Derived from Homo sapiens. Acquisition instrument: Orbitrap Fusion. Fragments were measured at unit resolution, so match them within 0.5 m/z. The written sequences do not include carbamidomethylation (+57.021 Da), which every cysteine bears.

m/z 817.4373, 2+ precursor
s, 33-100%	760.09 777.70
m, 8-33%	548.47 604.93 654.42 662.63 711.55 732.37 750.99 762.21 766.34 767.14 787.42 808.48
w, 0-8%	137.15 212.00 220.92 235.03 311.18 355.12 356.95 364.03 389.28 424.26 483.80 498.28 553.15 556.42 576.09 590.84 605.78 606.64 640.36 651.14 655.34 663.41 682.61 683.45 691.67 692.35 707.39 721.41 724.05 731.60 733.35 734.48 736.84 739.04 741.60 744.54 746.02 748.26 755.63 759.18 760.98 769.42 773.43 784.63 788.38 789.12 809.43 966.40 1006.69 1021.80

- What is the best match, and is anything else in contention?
  1) DPPHR(+10)PHPHELVGK(+8)	0.99

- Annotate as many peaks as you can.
  y1-H2O at 137.15, y2 at 212.00, y3 at 311.18, y4 at 424.26, b11²⁺ or y11²⁺ at 662.63, b6-H2O at 692.35, y12²⁺ at 711.55, y13-H2O²⁺ at 750.99, y13²⁺ at 760.09, y7-H2O at 769.42, y7 at 787.42, y7 iso1 at 788.38, prec-H2O²⁺ at 808.48